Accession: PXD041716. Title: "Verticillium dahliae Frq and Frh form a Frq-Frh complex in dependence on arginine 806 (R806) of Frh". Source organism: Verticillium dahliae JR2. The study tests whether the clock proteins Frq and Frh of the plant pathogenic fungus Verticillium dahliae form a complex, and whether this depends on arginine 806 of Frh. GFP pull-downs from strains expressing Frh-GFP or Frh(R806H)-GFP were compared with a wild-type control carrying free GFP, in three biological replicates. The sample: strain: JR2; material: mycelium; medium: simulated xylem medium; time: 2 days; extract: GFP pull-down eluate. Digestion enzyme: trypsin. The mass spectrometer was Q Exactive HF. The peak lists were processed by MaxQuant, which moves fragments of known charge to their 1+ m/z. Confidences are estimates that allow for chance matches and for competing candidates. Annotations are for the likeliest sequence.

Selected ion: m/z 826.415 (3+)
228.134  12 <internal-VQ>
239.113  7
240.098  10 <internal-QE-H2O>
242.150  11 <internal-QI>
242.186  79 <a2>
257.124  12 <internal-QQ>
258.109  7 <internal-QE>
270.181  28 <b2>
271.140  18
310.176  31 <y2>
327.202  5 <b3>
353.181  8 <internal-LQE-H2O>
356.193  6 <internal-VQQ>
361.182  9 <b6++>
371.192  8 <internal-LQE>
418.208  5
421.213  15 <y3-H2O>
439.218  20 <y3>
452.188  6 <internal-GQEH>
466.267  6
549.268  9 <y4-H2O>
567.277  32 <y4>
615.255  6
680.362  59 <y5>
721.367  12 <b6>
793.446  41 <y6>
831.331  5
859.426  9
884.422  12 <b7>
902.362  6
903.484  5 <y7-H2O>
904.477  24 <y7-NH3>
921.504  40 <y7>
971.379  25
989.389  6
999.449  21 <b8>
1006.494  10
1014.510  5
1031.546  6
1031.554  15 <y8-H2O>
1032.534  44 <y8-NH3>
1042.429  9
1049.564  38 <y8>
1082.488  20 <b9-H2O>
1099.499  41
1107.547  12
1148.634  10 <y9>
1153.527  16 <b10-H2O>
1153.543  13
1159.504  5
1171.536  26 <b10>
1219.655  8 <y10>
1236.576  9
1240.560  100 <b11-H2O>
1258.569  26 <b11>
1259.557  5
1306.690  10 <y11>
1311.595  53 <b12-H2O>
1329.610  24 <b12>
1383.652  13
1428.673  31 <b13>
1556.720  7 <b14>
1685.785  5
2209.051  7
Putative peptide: (+57.02)-IVGQEHYDTASAVQQILQEYK, 40% or IVGQEH(+57.02)YDTASAVQQILQEYK, 5%
The doubt is over which residue is modified.
Observed mass: 2476.223 Da